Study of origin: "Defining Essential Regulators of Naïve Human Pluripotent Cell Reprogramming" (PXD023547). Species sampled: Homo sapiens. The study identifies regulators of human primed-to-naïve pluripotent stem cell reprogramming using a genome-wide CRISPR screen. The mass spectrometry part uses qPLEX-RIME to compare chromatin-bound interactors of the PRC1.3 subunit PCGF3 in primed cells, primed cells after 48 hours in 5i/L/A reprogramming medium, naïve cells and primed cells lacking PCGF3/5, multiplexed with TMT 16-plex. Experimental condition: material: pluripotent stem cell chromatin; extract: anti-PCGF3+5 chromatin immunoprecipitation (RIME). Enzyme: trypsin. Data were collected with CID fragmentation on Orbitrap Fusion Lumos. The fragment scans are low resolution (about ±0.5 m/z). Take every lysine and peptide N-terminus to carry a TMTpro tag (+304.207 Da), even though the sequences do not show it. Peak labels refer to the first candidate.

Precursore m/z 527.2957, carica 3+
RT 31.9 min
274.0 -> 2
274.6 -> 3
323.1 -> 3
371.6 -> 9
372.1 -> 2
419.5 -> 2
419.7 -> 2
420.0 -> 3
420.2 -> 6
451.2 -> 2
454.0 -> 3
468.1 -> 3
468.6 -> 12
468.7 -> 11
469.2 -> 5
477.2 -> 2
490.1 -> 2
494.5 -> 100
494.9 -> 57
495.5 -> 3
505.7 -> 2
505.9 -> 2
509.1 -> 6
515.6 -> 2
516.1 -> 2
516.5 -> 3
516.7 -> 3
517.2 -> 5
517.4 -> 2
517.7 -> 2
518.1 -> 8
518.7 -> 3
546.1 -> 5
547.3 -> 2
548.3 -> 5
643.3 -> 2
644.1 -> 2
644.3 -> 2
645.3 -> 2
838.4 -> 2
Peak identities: 548.3 -> y2 +PK | 274.6 -> y2^2 | 468.7 -> y6^2 | 477.2 -> b2 +TA | 644.1 -> b3 +S(+79.97) | 546.1 -> b3-98 | 643.3 -> b4-98 | 516.1 -> b8-98^2 | 371.6 -> y4^2 or b4^2 | 494.5 -> p-98^3 | 547.3 -> b3-98 isotope
Call: TAS(+79.97)PPPPPK
Conf.: 98%
Not ruled out: none found
Modifications: phosphorylation on S3; Formula: C57[13C]14H117N12[15N]4O21P; Calculated mass: 1578.8668 Da; Mass error: -1.0 ppm; From protein: Serine/arginine repetitive matrix protein 1 (SRRM1, Q8IYB3); Location: 614-622; Organism: Homo sapiens; Neutral mass: 1578.865 Da; Order not shown by the fragments: T1-A2, P8-K9